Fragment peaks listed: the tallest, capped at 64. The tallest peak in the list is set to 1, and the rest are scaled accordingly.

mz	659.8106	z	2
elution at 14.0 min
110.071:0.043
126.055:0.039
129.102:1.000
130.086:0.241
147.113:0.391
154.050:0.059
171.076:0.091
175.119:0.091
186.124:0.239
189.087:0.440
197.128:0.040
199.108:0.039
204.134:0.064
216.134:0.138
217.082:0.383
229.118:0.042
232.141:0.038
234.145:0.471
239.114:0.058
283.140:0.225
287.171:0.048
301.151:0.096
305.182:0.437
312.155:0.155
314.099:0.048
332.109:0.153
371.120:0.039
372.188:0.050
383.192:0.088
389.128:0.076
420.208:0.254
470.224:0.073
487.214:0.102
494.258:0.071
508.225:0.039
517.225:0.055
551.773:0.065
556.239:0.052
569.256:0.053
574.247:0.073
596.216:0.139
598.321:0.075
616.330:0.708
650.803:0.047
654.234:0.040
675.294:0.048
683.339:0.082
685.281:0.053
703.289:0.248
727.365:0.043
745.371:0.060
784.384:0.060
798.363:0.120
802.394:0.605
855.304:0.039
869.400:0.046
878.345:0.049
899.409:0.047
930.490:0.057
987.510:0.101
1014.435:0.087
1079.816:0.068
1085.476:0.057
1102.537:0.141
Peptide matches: {"SEN[Deamidated]GKGEPVDASK": 0.99}
Error: +1.4 ppm | Bonds covered: 10 of 12
Ion assignments: y1 (147.11), y2 (234.15), y3 (305.18), y4 (420.21), y6 (616.33), y7 (745.37), y8 (802.39), y9 (930.49), y10 (987.51), y10^2 (494.26), y11 (1102.54), y11^2 (551.77), b2 (217.08), b3 (332.11), b4 (389.13), b5 (517.23), b6 (574.25), b7 (703.29), b9 (899.41), b10 (1014.44), b11 (1085.48), y1-H2O (129.10), y1-NH3 (130.09), y2-H2O (216.13), y3-H2O (287.17), y6-H2O (598.32), y7-H2O (727.37), y8-H2O (784.38), b3-H2O (314.10), b4-H2O (371.12), b6-H2O (556.24), b7-H2O (685.28), a2 (189.09), a7 (675.29), precursor-H2O^2 (650.80), int(GK) (186.12), int(PV) (197.13), int(N[Deamidated]GK) (301.15), int(PVD) (312.16), int(GKGE) (372.19), int(GEPV) (383.19), int(PVDAS) (470.22)

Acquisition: Sample from Homo sapiens. Proteins were digested with trypsin. For these spectra the fragmentation method was HCD.